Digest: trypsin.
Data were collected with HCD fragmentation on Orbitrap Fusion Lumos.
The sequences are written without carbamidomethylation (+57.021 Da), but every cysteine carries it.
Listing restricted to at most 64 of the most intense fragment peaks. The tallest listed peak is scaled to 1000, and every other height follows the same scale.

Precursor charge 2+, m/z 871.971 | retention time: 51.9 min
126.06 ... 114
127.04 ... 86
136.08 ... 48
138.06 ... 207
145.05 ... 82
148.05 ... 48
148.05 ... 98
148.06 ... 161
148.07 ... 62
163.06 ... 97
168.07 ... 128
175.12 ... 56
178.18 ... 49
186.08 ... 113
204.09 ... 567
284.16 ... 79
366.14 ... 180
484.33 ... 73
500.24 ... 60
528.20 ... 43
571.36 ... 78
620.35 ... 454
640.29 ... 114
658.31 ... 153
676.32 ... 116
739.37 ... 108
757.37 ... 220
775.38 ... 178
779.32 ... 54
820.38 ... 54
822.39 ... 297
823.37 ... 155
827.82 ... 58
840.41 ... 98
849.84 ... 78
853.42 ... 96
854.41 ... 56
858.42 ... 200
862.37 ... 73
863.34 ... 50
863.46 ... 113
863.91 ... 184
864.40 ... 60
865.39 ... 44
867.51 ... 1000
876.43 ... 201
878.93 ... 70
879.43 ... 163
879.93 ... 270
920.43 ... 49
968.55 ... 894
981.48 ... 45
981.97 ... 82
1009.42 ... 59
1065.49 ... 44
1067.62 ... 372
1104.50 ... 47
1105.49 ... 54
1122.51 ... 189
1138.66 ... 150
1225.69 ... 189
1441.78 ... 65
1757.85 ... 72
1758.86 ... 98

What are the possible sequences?
TTVSESAVTPAQSPVLR (99%)

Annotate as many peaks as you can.
175.12: y1 | 284.16: b3-H2O | 484.33: y4 | 500.24: b5-H2O | 571.36: y5 | 658.31: b7-H2O | 676.32: b7 | 757.37: b8-H2O | 775.38: b8 | 858.42: b9-H2O | 863.46: precursor-NH3++ | 867.51: y8 | 876.43: b9 | 968.55: y9 | 1067.62: y10 | 1138.66: y11 | 1225.69: y12 | 1441.78: y14

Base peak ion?
You are looking at y8 at m/z 867.51, which corresponds to the last 8 residues (PAQSPVLR), charge 1+.